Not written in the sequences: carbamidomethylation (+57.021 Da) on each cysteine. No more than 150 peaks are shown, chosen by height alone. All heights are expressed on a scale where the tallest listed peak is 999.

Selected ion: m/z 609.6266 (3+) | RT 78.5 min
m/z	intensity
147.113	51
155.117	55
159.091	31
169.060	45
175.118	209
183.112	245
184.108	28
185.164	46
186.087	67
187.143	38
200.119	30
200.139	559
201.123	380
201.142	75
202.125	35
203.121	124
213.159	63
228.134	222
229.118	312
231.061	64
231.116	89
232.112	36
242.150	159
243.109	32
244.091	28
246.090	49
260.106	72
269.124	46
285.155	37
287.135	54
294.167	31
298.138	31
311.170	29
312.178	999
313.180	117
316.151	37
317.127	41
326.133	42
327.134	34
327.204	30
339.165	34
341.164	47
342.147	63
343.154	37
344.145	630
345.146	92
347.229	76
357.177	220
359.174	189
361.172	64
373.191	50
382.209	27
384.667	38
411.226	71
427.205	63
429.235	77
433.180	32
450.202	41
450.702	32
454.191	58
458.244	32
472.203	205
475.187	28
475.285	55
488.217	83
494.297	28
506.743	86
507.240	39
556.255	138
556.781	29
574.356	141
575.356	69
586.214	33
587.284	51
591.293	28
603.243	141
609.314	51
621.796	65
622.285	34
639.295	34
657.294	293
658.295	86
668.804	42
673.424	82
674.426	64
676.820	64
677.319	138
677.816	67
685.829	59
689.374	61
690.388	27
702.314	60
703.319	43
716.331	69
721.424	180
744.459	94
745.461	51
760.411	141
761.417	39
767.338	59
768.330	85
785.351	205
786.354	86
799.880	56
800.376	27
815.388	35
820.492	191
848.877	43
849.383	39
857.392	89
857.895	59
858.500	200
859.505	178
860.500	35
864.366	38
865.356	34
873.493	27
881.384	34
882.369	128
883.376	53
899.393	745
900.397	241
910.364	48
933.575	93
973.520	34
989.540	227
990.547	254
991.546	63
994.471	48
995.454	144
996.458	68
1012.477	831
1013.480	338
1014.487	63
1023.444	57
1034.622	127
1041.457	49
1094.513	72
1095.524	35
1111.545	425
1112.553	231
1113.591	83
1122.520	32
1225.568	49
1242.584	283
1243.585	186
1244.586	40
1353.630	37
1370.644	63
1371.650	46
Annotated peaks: y1 175.118, internal VL-CO 185.164, a2 201.123, a2 isotope 202.125, internal MV-CO 203.121, internal VL 213.159, b2 229.118, internal DD 231.061, internal MV 231.116, internal QM-CO 232.112, internal LQ 242.150, internal NQ 243.109, internal QM 260.106, y2-H2O 294.167, y2 312.178, y2 isotope 313.180, a3 316.151, b3-H2O 326.133, internal VLN 327.204, b3 344.145, b3 isotope 345.146, internal DLQ 357.177, internal LQM 373.191, y6-NH3++ 384.667, y3 427.205, y7++ 450.202, y7++ isotope 450.702, internal MVLN 458.244, internal DDLQ 472.203, internal DLQM 488.217, y8++ 506.743, y8++ isotope 507.240, y10++ 621.796, y5 657.294, y5 isotope 658.295, y11-H2O++ 676.820, y11-NH3++ 677.319, y11-NH3++ isotope 677.816, y11++ 685.829, b6 716.331, y6-H2O 767.338, y6-NH3 768.330, y6 785.351, y6 isotope 786.354, y13++ 799.880, y13++ isotope 800.376, b7 815.388, y14-NH3++ 848.877, y14-NH3++ isotope 849.383, y14++ 857.392, y14++ isotope 857.895, y7-H2O 881.384, y7-NH3 882.369, y7-NH3 isotope 883.376, y7 899.393, y7 isotope 900.397, y8-H2O 994.471, y8-NH3 995.454, y8-NH3 isotope 996.458, y8 1012.477, y8 isotope 1013.480, y8 2nd isotope 1014.487, y9-NH3 1094.513, y9-NH3 isotope 1095.524, y9 1111.545, y9 isotope 1112.553, y10-NH3 1225.568, y10 1242.584, y10 isotope 1243.585, y10 2nd isotope 1244.586, y11-NH3 1353.630, y11 1370.644, y11 isotope 1371.650
Peptide: IDDLQMVLNQTEDHR - very strong, 99%
PTMs: none; Theoretical neutral mass: 1825.8629 Da; Error: -2.7 ppm; Bonds covered: 13 of 14; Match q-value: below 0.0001; From protein: V-type proton ATPase 116 kDa subunit a 1 (ATP6V0A1, Q93050); Observed mass: 1825.858 Da
Likely interfering peptide: NLMNAVVQTVK (2+), giving y1 147.113, b2 228.134, y3 347.229, b3 359.174, y4 475.285, y5 574.356, y6 673.424, y7 744.459, y8 858.500, y9 989.540

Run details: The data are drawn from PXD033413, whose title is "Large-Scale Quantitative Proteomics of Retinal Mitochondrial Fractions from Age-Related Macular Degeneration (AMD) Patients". Sample from Homo sapiens. The sample: material: retinal pigment epithelium, organelle-enriched fraction; clinical group: no AMD (Minnesota Grading System stage 1). The protein sample was treated with trypsin for digestion. Instrument = Orbitrap Fusion Lumos.